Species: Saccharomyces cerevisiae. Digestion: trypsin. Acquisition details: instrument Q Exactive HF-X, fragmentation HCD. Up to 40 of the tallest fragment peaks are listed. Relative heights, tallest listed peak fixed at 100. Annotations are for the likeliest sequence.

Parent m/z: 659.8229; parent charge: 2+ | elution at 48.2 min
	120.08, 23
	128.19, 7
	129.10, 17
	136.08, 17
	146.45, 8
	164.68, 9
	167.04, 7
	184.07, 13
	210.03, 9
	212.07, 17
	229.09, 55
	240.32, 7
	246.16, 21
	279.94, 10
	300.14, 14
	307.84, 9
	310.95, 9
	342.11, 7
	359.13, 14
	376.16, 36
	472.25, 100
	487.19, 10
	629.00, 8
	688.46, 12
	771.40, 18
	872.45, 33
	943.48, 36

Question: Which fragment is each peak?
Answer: y2 +AR 246.16 | y4 +PE 472.25 | y7 +IAD 771.40 | y8 +T 872.45 | y9 +A 943.48 | b2 +NN 229.09 | b3 +F 376.16 | b2-NH3 212.07 | b3-NH3 359.13 | imm(F) 120.08

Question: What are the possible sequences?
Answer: NNFATIADPEAR (confident, 99%)